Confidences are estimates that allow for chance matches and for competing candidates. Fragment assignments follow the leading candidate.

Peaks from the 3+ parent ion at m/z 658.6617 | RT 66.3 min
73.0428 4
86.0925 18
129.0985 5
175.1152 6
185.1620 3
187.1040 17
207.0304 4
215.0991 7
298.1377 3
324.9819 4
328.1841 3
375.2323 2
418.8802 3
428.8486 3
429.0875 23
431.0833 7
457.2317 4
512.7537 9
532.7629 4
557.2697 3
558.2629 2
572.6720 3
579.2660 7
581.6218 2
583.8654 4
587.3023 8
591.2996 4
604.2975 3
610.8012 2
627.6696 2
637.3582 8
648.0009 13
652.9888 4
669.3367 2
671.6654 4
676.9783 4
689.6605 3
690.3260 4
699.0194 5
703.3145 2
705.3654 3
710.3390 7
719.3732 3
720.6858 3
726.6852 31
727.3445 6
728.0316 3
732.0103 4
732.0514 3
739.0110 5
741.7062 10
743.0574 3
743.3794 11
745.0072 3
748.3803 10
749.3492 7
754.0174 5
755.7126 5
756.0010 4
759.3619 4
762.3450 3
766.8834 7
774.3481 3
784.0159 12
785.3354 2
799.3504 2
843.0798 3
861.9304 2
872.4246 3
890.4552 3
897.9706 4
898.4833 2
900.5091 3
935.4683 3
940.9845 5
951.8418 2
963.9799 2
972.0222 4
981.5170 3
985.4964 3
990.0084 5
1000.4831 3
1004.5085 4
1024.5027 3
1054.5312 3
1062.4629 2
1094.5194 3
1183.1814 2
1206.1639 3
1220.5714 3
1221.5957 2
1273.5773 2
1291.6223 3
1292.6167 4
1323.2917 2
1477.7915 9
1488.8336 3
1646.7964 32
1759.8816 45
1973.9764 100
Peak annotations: 743.3794 y6+, 890.4552 y7+ +F, 1004.5085 y8+ +N, 1220.5714 y10+ +SE, 610.8012 y10++, 1291.6223 y11+ +A, 710.3390 y12++ +Q, 766.8834 y13++ +L, 1646.7964 y14+ +N, 1759.8816 y15+ +L, 587.3023 y15+++, 215.0991 b2+ +DV, 328.1841 b3+ +L, 558.2629 y9-H2O++, 1273.5773 y11-H2O+, 187.1040 a2+, 652.9888 precursor-NH3+++, 1973.9764 precursor+, 1292.6167 y11+ iso1
Likeliest peptide: DVLNLQASENFLC(cam)SHVK
Confidence: confident
Chemical formula: C85H136N24O28S | Calculated mass: 1972.9677 Da | Explained intensity: 41% | From protein: Glycine hydroxymethyltransferase (CPM_0478, A0A1N5TAK7) | Location: 21-37 | Measured neutral mass: 1972.963 Da | Order not fixed by the main ion series: D1-V2, S8-E9, L12-K17

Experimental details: Species: Cuniculiplasma divulgatum. Sample details: strain: S5 (JCM 30642T); material: cells; medium: modified DSMZ medium 88. Digested with trypsin.